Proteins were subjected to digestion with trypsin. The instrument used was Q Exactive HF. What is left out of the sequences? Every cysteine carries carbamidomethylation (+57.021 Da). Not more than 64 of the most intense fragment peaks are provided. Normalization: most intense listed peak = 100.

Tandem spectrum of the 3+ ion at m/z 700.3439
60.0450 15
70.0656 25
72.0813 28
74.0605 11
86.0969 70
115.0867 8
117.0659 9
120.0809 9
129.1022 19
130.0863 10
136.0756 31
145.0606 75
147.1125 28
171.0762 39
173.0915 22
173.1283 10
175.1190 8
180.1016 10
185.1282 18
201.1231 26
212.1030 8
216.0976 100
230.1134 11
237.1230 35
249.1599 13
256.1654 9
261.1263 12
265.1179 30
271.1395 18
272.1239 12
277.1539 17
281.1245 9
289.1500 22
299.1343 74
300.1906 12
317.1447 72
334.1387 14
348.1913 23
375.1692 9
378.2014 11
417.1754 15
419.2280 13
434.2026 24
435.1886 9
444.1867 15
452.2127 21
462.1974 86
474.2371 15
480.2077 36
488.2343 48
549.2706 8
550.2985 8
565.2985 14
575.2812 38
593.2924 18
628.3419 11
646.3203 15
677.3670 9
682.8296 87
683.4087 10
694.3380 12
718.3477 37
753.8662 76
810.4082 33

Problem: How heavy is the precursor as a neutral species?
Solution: Neutral mass: 2098.010 Da; formula: (m/z − 1.00728) × 3.

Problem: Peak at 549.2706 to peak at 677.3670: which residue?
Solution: Observed difference: 128.0964. Matching residue: lysine (K). Residue mass: 128.0950.

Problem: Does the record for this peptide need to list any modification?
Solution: No, none.

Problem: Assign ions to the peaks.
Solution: 147.11 (y1 +K) | 74.06 (y1++) | 549.27 (y4 +ECI) | 677.37 (y5 +K) | 682.83 (y12++) | 718.35 (y13++ +A) | 753.87 (y14++ +A) | 810.41 (y15++ +L) | 145.06 (b2 +SG) | 216.10 (b3 +A) | 317.14 (b4 +T) | 480.21 (b5 +Y) | 593.29 (b6 +L) | 129.10 (y1-H2O) | 130.09 (y1-NH3) | 299.13 (b4-H2O) | 462.20 (b5-H2O) | 575.28 (b6-H2O) | 646.32 (b7-H2O) | 60.05 (a1) | 117.07 (a2) | 289.15 (a4) | 452.21 (a5) | 565.30 (a6) | 694.34 (p-H2O+++) | 173.09 (int. AT) | 173.13 (int. SI-CO) | 185.13 (int. LA) | 201.12 (int. SI) | 212.10 (int. GAT-H2O) | 230.11 (int. GAT) | 237.12 (int. TY-CO) | 249.16 (int. YL-CO) | 256.17 (int. LAA) | 265.12 (int. TY) | 277.15 (int. YL) | 348.19 (int. YLA) | 375.17 (int. MDK) | 378.20 (int. TYL) | 419.23 (int. YLAA) | 70.07 (immonium P) | 86.10 (immonium L/I) | 136.08 (immonium Y)

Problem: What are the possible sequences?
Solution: SGATYLAAPSGSIMDKECIK [confident]

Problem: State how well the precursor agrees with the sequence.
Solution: The computed m/z is 700.3431; the error is therefore +1.1 ppm.

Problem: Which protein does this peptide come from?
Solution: Bifunctional purine biosynthesis protein ADE16 (ADE16, J9VJP1), residues 567 to 586.

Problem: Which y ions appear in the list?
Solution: y1, y4, y5, y12, y13, y14 and y15.